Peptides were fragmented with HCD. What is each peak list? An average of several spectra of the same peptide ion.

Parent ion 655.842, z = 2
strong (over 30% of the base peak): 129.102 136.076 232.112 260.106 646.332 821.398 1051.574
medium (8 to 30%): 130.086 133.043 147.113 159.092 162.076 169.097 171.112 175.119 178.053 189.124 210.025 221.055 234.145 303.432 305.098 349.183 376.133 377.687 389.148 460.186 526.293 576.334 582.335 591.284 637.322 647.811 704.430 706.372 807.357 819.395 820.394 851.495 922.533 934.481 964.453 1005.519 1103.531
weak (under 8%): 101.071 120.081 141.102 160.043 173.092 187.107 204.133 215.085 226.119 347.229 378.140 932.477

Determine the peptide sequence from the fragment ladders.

Precursor m/z 655.842 at 2+ works out to 1309.669 Da neutral mass.

y series | from C-terminus | start H2O + H+ (19.018):
y1 147.113: +128.095 = K
y2 234.145: +87.032 = S
y3 347.229: +113.084 = L/I
y5 576.334: +229.105 = possibly Q + T (order not shown)
y6 704.430: +128.096 = K
y7 851.495: +147.065 = F
y8 922.533: +71.038 = A
y9 1051.574: +129.041 = E
From the final y ion to the full peptide (MH+): 259.10 = possibly C + R, or M + Q (order not shown)

Series: b; read from: N-terminus; start: a proton (1.007):
b2 260.106: +259.099 = possibly C + R, or M + Q (order not shown)
b3 389.148: +129.042 = E
b4 460.186: +71.038 = A
b ion 964.453: +504.267 = residues left unassigned
Mass difference, last b ion to MH+ minus H2O: 328.21 = residues left unassigned

These singly charged ions give only part of the sequence: {259.099}EAFK{229.105}LSK. L stands for leucine or isoleucine, which have the same mass.

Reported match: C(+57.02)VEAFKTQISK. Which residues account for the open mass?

Gap 259.099 -> C(+57.02)V (259.099)
Gap 229.105 -> TQ (229.106)
Calculated mass 1309.670 Da; observed 1309.669 Da.

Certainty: very strong
Marked peaks: 232.112 = a2, 1051.574 = y9, 129.102 = y1-H2O, 260.106 = b2, 234.145 = y2, 389.148 = b3, 147.113 = y1, 922.533 = y8, 851.495 = y7, 576.334 = y5, 130.086 = y1-NH3, 133.043 = a1, 460.186 = b4, 526.293 = y9++, 704.430 = y6, 964.453 = b8, 347.229 = y3, 120.081 = Imm-F, 101.071 = Imm-Q